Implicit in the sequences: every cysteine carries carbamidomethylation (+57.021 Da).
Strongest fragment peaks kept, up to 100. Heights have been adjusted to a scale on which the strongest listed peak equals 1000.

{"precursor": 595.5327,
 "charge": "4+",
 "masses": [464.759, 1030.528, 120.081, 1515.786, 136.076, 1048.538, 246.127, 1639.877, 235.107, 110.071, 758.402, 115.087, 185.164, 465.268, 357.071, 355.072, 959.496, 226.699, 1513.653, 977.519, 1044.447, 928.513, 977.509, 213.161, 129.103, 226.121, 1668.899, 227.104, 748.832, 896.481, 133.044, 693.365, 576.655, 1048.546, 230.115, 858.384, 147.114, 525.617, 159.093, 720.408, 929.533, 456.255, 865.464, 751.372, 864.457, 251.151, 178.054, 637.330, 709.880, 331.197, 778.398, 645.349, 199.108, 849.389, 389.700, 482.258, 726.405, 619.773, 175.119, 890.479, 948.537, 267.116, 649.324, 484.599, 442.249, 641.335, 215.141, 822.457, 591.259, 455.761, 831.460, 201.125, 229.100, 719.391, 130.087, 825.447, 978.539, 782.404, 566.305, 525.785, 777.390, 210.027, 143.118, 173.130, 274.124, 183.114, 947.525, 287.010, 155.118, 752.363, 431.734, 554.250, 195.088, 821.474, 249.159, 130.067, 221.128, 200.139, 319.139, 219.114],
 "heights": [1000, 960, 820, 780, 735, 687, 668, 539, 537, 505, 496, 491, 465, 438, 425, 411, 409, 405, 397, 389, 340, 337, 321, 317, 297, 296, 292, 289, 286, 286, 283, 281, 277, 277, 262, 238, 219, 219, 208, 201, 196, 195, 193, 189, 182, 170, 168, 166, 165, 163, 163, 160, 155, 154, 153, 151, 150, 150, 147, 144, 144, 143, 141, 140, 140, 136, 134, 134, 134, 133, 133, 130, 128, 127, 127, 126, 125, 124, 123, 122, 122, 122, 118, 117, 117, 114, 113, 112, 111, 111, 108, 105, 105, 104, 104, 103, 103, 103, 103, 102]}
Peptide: LHNFHQLSAPQPCFTFSHPN, probability 90%
Elemental formula: C108H151N31O29S; Theoretical neutral mass: 2378.1015 Da; Precursor mass error: +0.1 ppm; Termini: one end was not made by the enzyme
Peak annotations:
230.115,y2
849.389,y7
251.151,b2
649.324,b5
777.390,b6
890.479,b7
977.509,b8
1048.538,b9
637.330,b11^2
959.496,b8-H2O
1030.528,b9-H2O
110.071,Imm-H
120.081,Imm-F
133.044,Imm-C(cam)

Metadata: The sample was obtained from Homo sapiens. Sample conditions: material: cell lysate immunoprecipitate; genotype: USP20-Flag overexpression; treatment: control IgG pull-down. Digestion of the proteins employed trypsin. Run on Orbitrap Exploris 480. Peaks come from MaxQuant's processed lists, in which most multiply charged fragments are given as 1+.